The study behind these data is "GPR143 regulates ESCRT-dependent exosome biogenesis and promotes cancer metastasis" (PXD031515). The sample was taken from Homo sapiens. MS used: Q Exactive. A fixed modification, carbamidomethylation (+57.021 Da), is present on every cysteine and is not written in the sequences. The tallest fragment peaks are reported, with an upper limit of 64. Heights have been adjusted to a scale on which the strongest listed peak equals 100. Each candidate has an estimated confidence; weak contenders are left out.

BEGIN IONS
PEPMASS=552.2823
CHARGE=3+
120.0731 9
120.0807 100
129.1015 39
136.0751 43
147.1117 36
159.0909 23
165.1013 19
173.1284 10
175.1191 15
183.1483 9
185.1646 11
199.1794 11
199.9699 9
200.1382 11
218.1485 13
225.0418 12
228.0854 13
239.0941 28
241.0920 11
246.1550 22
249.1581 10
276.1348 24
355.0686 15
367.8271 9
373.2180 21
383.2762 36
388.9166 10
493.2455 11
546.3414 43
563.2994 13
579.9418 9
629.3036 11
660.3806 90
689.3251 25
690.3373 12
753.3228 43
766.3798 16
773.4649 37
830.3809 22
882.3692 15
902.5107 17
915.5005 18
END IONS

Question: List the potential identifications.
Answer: RLLYNLEMEQM[+15.9949]AK 85%; alternatively RLLYNLEM[+15.9949]EQMAK 15%

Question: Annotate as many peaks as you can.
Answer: 660.38: b5; 546.34: b4; 753.32: y6; 136.08: Imm-Y; 129.10: y1-H2O; 773.46: b6; 383.28: b3; 147.11: y1; 689.33: y6-CH4SO; 902.51: b7; 882.37: y7; 218.15: y2; 690.34: y6-CH4SO 13C; 200.14: y2-H2O; 493.25: y4

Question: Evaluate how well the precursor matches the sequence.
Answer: The calculated value is m/z 552.2812, and the resulting error is +1.9 ppm.

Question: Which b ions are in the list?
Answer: b3, b4, b5, b6 and b7.

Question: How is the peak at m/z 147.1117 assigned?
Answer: m/z 147.1117 is identified as y1, representing the last residue (K), charge 1+.

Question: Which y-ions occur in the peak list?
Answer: y1, y2, y4, y6 and y7.